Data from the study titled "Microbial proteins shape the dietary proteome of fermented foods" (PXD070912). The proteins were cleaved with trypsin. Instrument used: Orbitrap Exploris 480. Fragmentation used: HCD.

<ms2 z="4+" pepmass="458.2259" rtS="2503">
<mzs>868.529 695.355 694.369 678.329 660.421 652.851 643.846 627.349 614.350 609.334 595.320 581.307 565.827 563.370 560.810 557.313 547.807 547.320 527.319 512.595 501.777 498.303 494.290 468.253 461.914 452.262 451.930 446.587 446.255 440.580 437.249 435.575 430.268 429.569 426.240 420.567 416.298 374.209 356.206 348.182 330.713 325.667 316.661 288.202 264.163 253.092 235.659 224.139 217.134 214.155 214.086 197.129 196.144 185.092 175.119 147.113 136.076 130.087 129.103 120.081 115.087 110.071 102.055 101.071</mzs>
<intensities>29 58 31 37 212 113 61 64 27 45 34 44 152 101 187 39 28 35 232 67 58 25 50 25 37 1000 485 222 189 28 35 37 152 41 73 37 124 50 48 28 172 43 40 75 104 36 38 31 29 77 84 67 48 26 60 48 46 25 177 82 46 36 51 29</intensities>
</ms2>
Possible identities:
1. FM(+15.99)PEKGSAEYEELRK | 0.60
Measured neutral mass: 1828.874 Da
What each peak is:
| m/z | ion |
|---|---|
| 102.055 | E immonium |
| 120.081 | F immonium |
| 129.103 | y1-H2O |
| 130.087 | y1-NH3 |
| 136.076 | Y immonium |
| 147.113 | y1 |
| 416.298 | y3 |
| 512.595 | y13+++ |